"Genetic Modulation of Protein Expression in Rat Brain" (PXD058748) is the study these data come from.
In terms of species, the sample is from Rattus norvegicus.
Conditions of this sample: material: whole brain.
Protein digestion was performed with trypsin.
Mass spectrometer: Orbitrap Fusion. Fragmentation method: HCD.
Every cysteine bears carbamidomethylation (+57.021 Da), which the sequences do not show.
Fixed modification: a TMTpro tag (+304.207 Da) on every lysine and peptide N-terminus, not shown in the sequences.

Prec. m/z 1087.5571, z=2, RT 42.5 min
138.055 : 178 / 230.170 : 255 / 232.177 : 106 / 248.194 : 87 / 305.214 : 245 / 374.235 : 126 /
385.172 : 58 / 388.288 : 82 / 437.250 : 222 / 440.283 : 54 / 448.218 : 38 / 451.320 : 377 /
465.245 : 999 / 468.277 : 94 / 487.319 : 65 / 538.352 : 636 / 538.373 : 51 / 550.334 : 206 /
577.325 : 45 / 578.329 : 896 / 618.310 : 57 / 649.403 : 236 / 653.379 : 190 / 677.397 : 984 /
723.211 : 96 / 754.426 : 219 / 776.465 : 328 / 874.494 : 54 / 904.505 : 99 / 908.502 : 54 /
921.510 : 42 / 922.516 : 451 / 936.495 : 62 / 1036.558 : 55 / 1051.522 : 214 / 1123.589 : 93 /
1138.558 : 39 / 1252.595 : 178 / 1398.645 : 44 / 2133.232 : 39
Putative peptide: CLVVCDSNPATDSK 99%
Modified residues: only the fixed ones
Formula: C78[13C]14H154N20[15N]4O31S2
Calculated monoisotopic mass: 2173.1004 Da
Error: -0.4 ppm
Matched intensity: 82%
Source protein: Similar to cerebellin 4 (Cbln4, A6KKW1)
Species: Rattus norvegicus
Precursor neutral mass: 2173.100 Da
Fragment matches: 451.320 (y1), 538.352 (y2), 653.379 (y3), 754.426 (y4), 922.516 (y6), 1036.558 (y7), 1123.589 (y8), 1398.645 (y10), 465.245 (b1), 578.329 (b2), 677.397 (b3), 776.465 (b4), 936.495 (b5), 1051.522 (b6), 1138.558 (b7), 1252.595 (b8), 904.505 (y6-H2O), 437.250 (a1), 550.334 (a2), 649.403 (a3), 908.502 (a5), 385.172 (internal PATD), 305.214 (tag ion)